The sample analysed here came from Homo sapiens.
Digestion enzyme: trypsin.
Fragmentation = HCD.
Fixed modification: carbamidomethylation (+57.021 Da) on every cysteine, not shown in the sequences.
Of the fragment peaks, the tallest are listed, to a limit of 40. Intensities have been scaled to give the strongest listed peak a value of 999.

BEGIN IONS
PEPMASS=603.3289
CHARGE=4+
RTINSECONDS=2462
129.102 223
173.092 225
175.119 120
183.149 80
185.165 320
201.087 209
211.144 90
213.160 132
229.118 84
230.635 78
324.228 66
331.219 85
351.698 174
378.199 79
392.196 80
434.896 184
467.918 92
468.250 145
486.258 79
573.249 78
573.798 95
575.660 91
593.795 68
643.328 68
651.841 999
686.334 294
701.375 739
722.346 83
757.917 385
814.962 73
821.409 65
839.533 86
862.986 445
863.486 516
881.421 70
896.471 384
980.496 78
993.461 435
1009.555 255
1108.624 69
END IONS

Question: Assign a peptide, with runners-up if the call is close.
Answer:
#1 AEEDKIPLLVVGNKSDLEERR - 0.99

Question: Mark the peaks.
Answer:
651.841: y_11²⁺
701.375: y_12²⁺
863.486: y_15²⁺+i
862.986: y_15²⁺
757.917: y_13²⁺
896.471: b_8
185.165: int(LV-CO)
686.334: b_6
1009.555: b_9
173.092: a_2
201.087: b_2
434.896: y_11³⁺
351.698: y_5²⁺
468.250: y_12³⁺+i
213.160: int(LV)
175.119: y_1
573.798: y_9²⁺
467.918: y_12³⁺
575.660: y_15³⁺
211.144: int(IP)
331.219: y_2
229.118: int(DL)
183.149: int(IP-CO)
392.196: b_7²⁺
486.258: int(EDKI)
573.249: b_5
230.635: y_3²⁺
1108.624: b_10
643.328: y_11-NH3²⁺
593.795: y_10-NH3²⁺
324.228: int(IPL)